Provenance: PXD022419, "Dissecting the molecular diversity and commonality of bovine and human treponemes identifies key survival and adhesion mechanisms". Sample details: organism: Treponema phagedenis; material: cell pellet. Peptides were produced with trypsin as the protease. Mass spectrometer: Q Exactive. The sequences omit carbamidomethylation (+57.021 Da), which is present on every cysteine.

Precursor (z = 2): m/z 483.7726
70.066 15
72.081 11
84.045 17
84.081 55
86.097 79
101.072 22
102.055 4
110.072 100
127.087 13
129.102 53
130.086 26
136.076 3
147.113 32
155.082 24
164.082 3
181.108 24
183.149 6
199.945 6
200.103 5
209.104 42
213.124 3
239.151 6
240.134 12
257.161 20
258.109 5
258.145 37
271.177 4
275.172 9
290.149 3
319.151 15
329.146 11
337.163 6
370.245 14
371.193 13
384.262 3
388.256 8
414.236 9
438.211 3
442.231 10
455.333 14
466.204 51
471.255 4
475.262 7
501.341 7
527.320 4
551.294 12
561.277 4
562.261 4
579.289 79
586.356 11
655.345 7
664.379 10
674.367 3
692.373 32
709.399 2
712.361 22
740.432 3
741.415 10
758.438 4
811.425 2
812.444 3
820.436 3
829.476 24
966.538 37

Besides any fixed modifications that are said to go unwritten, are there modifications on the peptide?
No modifications to list.

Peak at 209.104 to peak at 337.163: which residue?
The distance between the peaks is 128.059, which fits the residue mass of glutamine (Q), 128.059.

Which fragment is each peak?
147.113 is y(1), 275.172 is y(2), 388.256 is y(3), 501.341 is y(4), 758.438 is y(6), 829.476 is y(7), 209.104 is b(2), 337.163 is b(3), 466.204 is b(4), 579.289 is b(5), 290.149 is b(5)^2, 692.373 is b(6), 820.436 is b(7), 129.102 is y(1)-18, 130.086 is y(1)-17, 257.161 is y(2)-18, 258.145 is y(2)-17, 370.245 is y(3)-18, 740.432 is y(6)-18, 741.415 is y(6)-17, 812.444 is y(7)-17, 319.151 is b(3)-18, 561.277 is b(5)-18, 562.261 is b(5)-17, 674.367 is b(6)-18, 181.108 is a(2), 438.211 is a(4), 551.294 is a(5), 664.379 is a(6), 475.262 is prec-17^2, 966.538 is prec, 200.103 is internal-AQ, 258.109 is internal-QE, 329.146 is internal-AQE, 371.193 is internal-QEL, 442.231 is internal-AQEL, 84.045 is imm. E-18, 84.081 is imm. K-17, 86.097 is imm. L/I, 101.072 is imm. Q, 102.055 is imm. E, 110.072 is imm. H

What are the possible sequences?
HAQELLQK
Probability: 99%
Other possibilities: none

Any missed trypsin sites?
None.

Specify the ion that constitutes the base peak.
Ion imm. H is the peak at m/z 110.072: the immonium ion of histidine.

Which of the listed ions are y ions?
y1, y2, y3, y4, y6 and y7.

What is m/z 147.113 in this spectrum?
For m/z 147.113, the assignment is y(1): the last residue (K), charge 1+.